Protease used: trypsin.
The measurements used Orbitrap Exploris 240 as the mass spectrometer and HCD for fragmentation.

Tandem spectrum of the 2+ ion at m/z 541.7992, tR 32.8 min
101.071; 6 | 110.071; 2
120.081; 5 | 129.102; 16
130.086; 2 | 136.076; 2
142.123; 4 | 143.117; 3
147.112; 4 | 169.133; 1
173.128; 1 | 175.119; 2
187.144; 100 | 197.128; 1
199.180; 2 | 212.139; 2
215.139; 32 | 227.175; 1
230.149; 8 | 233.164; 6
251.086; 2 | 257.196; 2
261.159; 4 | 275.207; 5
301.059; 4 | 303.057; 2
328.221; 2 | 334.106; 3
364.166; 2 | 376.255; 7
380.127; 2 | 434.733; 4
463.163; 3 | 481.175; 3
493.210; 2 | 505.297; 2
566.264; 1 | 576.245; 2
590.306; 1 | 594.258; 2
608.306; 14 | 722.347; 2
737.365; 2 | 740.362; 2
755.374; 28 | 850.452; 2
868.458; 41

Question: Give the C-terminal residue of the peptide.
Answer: Lysine (K)

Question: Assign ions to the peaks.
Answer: 187.144 a2 | 868.458 y7 | 215.139 b2 | 755.374 y6 | 129.102 y1-H2O | 608.306 y5 | 230.149 internal-TK | 376.255 y3 | 233.164 internal-IF-CO | 120.081 immonium F | 275.207 y2 | 147.112 y1 | 261.159 internal-IF | 434.733 y7²⁺ | 481.175 internal-FCET | 334.106 internal-CET | 850.452 y7-H2O | 328.221 b3 | 199.180 internal-II-CO | 737.365 y6-H2O | 380.127 internal-FCE | 364.166 internal-IFC | 251.086 internal-FC | 130.086 y1-NH3 | 212.139 internal-TK-H2O | 505.297 y4 | 493.210 internal-IFCE | 257.196 y2-H2O | 197.128 b2-H2O | 227.175 internal-II

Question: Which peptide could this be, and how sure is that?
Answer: TIIFCETKK (0.99)

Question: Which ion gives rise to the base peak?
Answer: You are looking at a2 at m/z 187.144, which corresponds to the first 2 residues (TI), charge 1+, minus CO.